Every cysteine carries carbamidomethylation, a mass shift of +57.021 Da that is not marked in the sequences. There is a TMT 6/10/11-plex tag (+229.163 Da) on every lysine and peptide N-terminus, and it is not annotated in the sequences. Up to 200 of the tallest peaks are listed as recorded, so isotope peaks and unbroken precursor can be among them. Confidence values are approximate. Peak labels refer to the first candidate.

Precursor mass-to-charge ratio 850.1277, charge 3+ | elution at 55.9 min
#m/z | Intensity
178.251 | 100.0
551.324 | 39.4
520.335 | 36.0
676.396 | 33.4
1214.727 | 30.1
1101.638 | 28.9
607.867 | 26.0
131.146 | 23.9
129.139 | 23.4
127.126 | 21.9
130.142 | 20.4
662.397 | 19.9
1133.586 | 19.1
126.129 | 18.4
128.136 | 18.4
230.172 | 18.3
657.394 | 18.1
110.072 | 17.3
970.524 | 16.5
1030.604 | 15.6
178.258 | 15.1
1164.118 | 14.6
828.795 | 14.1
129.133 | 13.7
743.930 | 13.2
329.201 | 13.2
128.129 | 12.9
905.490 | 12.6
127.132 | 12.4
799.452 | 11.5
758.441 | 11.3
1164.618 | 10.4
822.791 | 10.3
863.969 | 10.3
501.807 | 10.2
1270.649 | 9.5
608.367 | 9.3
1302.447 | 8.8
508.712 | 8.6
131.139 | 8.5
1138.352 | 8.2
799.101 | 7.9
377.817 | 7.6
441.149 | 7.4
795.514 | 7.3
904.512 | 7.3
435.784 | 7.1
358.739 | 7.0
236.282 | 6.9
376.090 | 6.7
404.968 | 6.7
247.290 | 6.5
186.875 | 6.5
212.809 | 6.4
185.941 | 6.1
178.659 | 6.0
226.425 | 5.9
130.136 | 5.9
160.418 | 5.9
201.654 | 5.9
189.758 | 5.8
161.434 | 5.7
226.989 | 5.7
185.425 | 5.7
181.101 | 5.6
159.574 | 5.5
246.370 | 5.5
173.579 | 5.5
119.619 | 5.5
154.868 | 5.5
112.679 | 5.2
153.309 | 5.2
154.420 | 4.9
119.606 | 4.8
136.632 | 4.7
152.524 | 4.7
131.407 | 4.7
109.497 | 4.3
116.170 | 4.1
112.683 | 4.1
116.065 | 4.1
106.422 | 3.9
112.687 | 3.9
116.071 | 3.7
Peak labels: 110.072 -> immonium H, 126.129 -> reporter, 127.126 -> reporter, 127.132 -> reporter, 128.129 -> reporter, 128.136 -> reporter, 129.133 -> reporter, 129.139 -> reporter, 130.136 -> reporter, 130.142 -> reporter, 131.139 -> reporter, 131.146 -> reporter, 230.172 -> cleaved tag, 329.201 -> y4++, 520.335 -> y3+, 551.324 -> b6++, 607.867 -> b7++, 608.367 -> b7++ M+1, 657.394 -> y4+, 676.396 -> b8++, 758.441 -> y5+, 828.795 -> parent-CH4SO+++, 970.524 -> y7-CH4SO+, 1030.604 -> b5+, 1101.638 -> b6+, 1133.586 -> y8-CH4SO+, 1214.727 -> b7+, 1270.649 -> y9-CH4SO+
Top candidate: QKGEEALHYM[+15.9949]ETHGSK, probable, 90%
PTMs: oxidation on M10
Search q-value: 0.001
Protein match: CoA-substrate-specific enzyme activase (Dhaf_2933, B8FYN3)
Location: 840-855
Protein's organism: Desulfitobacterium hafniense
Order taken from the database: Q1-E5, Y9-E11, G14-K16

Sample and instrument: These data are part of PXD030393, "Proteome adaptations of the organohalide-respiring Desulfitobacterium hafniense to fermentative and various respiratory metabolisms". The sample was taken from Desulfitobacterium hafniense DCB-2. Recorded for this sample: strain: DCB-2; material: cells; extract: OFF-Gel peptide fraction; fraction: 08. Digestion: trypsin. MS instrument: Orbitrap Fusion Lumos | fragmentation: HCD.